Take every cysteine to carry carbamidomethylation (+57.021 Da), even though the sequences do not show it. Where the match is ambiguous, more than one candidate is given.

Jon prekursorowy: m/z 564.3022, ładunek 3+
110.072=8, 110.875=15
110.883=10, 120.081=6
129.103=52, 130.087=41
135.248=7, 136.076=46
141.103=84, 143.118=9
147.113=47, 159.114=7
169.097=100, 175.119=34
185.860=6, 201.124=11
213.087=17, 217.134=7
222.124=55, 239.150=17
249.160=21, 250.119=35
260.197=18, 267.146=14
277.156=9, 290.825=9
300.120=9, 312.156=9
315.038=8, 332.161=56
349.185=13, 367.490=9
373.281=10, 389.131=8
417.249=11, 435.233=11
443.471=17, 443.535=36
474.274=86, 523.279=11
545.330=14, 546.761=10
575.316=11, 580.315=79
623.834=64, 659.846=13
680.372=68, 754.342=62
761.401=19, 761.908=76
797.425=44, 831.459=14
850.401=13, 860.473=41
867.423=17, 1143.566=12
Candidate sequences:
* PAYISPDVLSGRPYR	0.99
PTMs: none; Elemental formula: C77H119N21O22; Mass error: +0.5 ppm; Bond coverage: 8 of 14; Neutral mass: 1689.885 Da
Assigned peaks:
175.119,y1 +R
435.233,y3 +PY
474.274,y8^2+
580.315,y10^2+ +PD
623.834,y11^2+ +S
680.372,y12^2+ +I
761.908,y13^2+ +Y
797.425,y14^2+ +A
169.097,b2 +PA
332.161,b3 +Y
523.279,y9-NH3^2+
141.103,a2
201.124,internal-IS
213.087,internal-PD
249.160,internal-YI-CO
277.156,internal-YI
300.120,internal-SPD
312.156,internal-PDV
136.076,imm(Y)

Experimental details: Biological source: Homo sapiens. These are HCD spectra.